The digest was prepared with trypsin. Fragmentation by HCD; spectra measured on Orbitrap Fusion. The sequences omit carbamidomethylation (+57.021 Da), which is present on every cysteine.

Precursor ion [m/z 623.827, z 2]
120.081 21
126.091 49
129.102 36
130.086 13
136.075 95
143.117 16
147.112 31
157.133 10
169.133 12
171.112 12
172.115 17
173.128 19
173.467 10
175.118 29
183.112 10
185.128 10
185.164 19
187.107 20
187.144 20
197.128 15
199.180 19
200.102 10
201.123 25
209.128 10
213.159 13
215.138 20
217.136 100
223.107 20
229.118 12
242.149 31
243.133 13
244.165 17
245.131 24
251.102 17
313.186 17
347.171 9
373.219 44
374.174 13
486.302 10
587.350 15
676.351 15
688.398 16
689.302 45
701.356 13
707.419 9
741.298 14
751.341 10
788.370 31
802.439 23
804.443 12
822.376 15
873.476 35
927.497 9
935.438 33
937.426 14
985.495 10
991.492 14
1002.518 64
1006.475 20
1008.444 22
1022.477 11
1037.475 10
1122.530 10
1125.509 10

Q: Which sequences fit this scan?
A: MIEANTTIPTR - 0.99

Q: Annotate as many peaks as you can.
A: y1 175.118 | a2 217.136 | b2 245.131 | y3 373.219 | b3 374.174 | y4 486.302 | y5 587.350 | y6 688.398 | y7 802.439 | y8 873.476 | y9-17 985.495 | y9 1002.518

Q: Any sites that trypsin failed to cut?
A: None.

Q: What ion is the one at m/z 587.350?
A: The signal at m/z 587.350 corresponds to y5, namely the last 5 residues (TIPTR), charge 1+.